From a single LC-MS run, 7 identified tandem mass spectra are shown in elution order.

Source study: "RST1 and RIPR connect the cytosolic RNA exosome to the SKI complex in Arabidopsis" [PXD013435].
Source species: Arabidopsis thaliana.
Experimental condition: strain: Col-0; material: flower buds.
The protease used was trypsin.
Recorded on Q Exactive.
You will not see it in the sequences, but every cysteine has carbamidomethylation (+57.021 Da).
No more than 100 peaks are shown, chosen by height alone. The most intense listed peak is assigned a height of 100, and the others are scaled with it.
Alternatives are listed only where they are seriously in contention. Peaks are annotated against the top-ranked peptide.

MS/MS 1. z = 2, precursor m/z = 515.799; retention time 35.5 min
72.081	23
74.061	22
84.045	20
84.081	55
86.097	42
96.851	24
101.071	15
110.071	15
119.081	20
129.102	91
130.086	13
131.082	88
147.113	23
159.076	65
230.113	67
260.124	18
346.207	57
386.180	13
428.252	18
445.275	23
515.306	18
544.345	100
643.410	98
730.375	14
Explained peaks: 72.08 (imm(V)) | 74.06 (imm(T)) | 84.05 (imm(Q-NH3)) | 84.08 (imm(K-NH3)) | 101.07 (imm(Q)) | 129.10 (y1-H2O) | 130.09 (y1-NH3) | 131.08 (a2) | 147.11 (y1) | 159.08 (b2) | 230.11 (int TQ) | 260.12 (b3) | 346.21 (y3) | 428.25 (y4-NH3) | 445.28 (y4) | 544.35 (y5) | 643.41 (y6)
Call: SATQVVVAQK - 99%
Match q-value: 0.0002
From protein: Probable protein phosphatase 2C 17 (At1g78200, Q8L7I4)
Residues: 9-18
Order not shown by the fragments: S1-A2, A8-Q9

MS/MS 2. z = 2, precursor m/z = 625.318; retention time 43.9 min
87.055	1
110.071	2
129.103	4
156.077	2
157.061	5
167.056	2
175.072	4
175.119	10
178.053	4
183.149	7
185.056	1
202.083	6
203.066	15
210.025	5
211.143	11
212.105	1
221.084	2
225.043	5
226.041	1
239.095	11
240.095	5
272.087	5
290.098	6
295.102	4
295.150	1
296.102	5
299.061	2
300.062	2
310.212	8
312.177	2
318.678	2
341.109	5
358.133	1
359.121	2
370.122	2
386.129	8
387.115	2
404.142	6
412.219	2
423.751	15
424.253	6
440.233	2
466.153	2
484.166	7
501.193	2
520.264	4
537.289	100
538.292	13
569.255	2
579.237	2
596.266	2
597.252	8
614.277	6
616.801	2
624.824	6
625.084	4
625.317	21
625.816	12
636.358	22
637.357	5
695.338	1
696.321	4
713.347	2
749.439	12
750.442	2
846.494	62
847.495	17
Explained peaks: 87.06 (imm(N)) | 110.07 (imm(H)) | 175.07 (a2) | 175.12 (y1) | 183.15 (int PL-CO) | 185.06 (b2-H2O) | 202.08 (int SN) | 203.07 (b2) | 211.14 (int PL) | 272.09 (b3-H2O) | 290.10 (b3) | 295.15 (y2-NH3) | 310.21 (int PLV) | 312.18 (y2) | 318.68 (y5 2+) | 386.13 (b4-H2O) | 387.12 (b4-NH3) | 404.14 (b4) | 412.22 (int SNPL) | 423.75 (y7 2+) | 424.25 (int NPLV) | 440.23 (y3) | 484.17 (b5-NH3) | 501.19 (b5) | 520.26 (y4-NH3) | 537.29 (y4) | 538.29 (y4 isotope) | 596.27 (b6-H2O) | 597.25 (b6-NH3) | 614.28 (b6) | 616.80 (precursor-NH3 2+) | 625.32 (precursor 2+) | 625.82 (precursor 2+ isotope) | 636.36 (y5) | 637.36 (y5 isotope) | 695.34 (b7-H2O) | 696.32 (b7-NH3) | 713.35 (b7) | 749.44 (y6) | 750.44 (y6 isotope) | 846.49 (y7) | 847.50 (y7 isotope)
Call: SDSNPLVPQHR - 99%
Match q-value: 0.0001
From protein: Arogenate dehydratase/prephenate dehydratase 6, chloroplastic (ADT6, Q9SGD6)
Residues: 84-94
Order not shown by the fragments: S1-D2

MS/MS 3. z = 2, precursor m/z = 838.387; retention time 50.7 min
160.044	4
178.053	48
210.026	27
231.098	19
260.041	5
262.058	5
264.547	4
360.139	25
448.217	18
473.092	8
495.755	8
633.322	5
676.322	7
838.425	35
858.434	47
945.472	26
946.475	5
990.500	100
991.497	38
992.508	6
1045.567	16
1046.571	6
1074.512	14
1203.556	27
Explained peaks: 231.10 (b2) | 360.14 (b3) | 633.32 (y7) | 858.43 (y10) | 945.47 (y11) | 946.48 (y11 isotope) | 1074.51 (y12) | 1203.56 (y13)
Call: TEEIEESPAGPSSGSAK - 90%
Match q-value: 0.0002
Order not shown by the fragments: T1-E2, P8-G10, P11-K17

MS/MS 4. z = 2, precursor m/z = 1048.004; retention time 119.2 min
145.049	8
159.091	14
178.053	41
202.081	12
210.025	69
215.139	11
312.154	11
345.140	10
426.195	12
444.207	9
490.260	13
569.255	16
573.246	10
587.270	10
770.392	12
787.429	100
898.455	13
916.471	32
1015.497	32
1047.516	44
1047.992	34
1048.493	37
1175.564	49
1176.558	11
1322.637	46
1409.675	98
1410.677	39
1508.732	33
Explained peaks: 215.14 (a2) | 312.15 (b3-H2O) | 345.14 (int SADA) | 490.26 (y4) | 569.26 (b6-H2O) | 587.27 (b6) | 770.39 (y7-NH3) | 787.43 (y7) | 898.46 (y8-H2O) | 916.47 (y8) | 1175.56 (y10) | 1176.56 (y10 isotope) | 1322.64 (y11) | 1409.68 (y12) | 1410.68 (y12 isotope) | 1508.73 (y13)
Call: EISADAVSFMQEPSLNTQK - 90%
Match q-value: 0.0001
Order not shown by the fragments: E1-A6, M10-Q11, P13-L15, N16-K19

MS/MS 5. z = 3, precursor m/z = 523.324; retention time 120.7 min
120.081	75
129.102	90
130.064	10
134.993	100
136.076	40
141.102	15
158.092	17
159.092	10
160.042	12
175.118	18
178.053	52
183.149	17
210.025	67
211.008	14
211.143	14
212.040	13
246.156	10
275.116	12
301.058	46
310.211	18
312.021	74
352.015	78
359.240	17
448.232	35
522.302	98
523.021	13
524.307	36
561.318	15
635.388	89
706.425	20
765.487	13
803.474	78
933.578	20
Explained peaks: 136.08 (imm(Y)) | 158.09 (y1-NH3) | 175.12 (y1) | 246.16 (y2) | 310.21 (int PIV) | 359.24 (y3) | 524.31 (int PIVVD) | 635.39 (y5) | 706.43 (y6) | 765.49 (b7) | 803.47 (y7) | 933.58 (b9)
Call: IKPIVVDPALYLAR - 90%
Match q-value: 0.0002
Order not shown by the fragments: I1-D7, L10-Y11

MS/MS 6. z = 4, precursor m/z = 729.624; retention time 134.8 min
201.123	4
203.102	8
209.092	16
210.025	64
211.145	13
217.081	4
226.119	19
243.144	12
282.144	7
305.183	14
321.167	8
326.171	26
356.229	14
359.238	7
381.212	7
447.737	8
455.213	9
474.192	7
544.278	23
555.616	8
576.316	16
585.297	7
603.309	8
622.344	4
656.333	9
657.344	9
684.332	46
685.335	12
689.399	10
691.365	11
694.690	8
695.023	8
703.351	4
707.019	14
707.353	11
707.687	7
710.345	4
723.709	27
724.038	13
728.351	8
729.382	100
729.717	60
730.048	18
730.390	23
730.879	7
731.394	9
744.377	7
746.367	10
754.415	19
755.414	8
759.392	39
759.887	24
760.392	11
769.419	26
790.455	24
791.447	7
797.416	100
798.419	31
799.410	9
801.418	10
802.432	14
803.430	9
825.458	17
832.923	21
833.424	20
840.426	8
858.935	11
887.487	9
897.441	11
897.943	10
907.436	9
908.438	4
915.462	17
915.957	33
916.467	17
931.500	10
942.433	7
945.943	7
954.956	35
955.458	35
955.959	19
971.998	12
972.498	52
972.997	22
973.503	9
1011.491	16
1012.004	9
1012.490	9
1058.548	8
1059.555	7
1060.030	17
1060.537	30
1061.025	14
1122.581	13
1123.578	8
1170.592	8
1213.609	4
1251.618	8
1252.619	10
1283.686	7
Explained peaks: 305.18 (y3) | 326.17 (int PLD) | 447.74 (b8 2+) | 455.21 (int PLDE) | 474.19 (b4) | 555.62 (y15 3+) | 656.33 (a6) | 657.34 (y12 2+) | 684.33 (b6) | 685.34 (b6 isotope) | 707.02 (y19 3+) | 707.35 (y19 3+ isotope) | 707.69 (y19 3+ 2nd isotope) | 759.39 (y14 2+) | 759.89 (y14 2+ isotope) | 760.39 (y14 2+ 2nd isotope) | 769.42 (a7) | 797.42 (b7) | 798.42 (b7 isotope) | 832.92 (y15 2+) | 833.42 (y15 2+ isotope) | 897.44 (y16 2+) | 897.94 (y16 2+ isotope) | 945.94 (y17-H2O 2+) | 954.96 (y17 2+) | 955.46 (y17 2+ isotope) | 955.96 (y17 2+ 2nd isotope) | 1011.49 (y18 2+) | 1058.55 (y10-NH3) | 1059.56 (y10-NH3 isotope) | 1060.03 (y19 2+) | 1060.54 (y19 2+ isotope) | 1122.58 (b10) | 1123.58 (b10 isotope) | 1251.62 (b11) | 1252.62 (b11 isotope)
Call: SDDRPIIPLDEFGFTHSGRLELDASK - 90%
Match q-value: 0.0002
Order not shown by the fragments: S1-R4, P5-I6, G13-F14, T15-D23, A24-K26

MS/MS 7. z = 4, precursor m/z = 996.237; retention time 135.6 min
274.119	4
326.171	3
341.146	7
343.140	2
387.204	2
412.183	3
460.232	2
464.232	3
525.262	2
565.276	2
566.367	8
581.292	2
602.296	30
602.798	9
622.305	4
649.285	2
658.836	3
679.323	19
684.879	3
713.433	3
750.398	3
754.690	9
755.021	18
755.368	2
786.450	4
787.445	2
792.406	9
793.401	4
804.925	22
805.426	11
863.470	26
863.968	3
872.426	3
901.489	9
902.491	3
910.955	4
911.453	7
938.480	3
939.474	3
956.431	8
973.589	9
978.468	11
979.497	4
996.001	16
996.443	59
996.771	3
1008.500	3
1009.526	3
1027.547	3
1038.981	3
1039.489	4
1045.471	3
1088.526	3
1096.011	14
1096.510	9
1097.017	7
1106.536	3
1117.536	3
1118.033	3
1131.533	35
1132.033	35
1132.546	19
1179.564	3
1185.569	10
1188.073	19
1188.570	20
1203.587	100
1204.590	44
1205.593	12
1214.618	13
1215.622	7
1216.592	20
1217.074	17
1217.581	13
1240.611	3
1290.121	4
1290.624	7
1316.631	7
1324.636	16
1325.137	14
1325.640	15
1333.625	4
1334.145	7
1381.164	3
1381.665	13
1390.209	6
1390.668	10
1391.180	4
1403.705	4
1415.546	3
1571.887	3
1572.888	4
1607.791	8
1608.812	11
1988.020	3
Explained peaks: 341.15 (int PQD) | 412.18 (int PQDA) | 464.23 (y4) | 565.28 (y5) | 602.30 (y12 2+) | 602.80 (y12 2+ isotope) | 622.31 (y6) | 658.84 (y13 2+) | 679.32 (y7) | 754.69 (b22 3+) | 755.02 (b22 3+ isotope) | 786.45 (b7) | 792.41 (y8) | 901.49 (b8) | 902.49 (b8 isotope) | 978.47 (y10) | 1038.98 (b20 2+) | 1039.49 (b20 2+ isotope) | 1088.53 (y11-H2O) | 1096.01 (b21 2+) | 1096.51 (b21 2+ isotope) | 1097.02 (b21 2+ 2nd isotope) | 1106.54 (y11) | 1117.54 (y23-H2O 2+) | 1118.03 (y23-H2O 2+ isotope) | 1131.53 (b22 2+) | 1132.03 (b22 2+ isotope) | 1179.56 (b23-NH3 2+) | 1185.57 (y12-H2O) | 1188.07 (b23 2+) | 1188.57 (b23 2+ isotope) | 1203.59 (y12) | 1204.59 (y12 isotope) | 1205.59 (y12 2nd isotope) | 1216.59 (b24 2+) | 1290.12 (b25 2+) | 1290.62 (b25 2+ isotope) | 1316.63 (y26 2+) | 1324.64 (b26-H2O 2+) | 1325.14 (b26-H2O 2+ isotope) | 1325.64 (b26-H2O 2+ 2nd isotope) | 1333.63 (b26 2+) | 1381.16 (b27-H2O 2+) | 1381.67 (b27-NH3 2+) | 1403.71 (y14) | 1607.79 (y16)
Call: AGLRQFLDSFGGTEHNTTSGNAIGFSLPQDALGGTTDTK - 90%
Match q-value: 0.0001
Order not shown by the fragments: A1-L7, S9-T13, E14-G20, D30-A31, T36-K39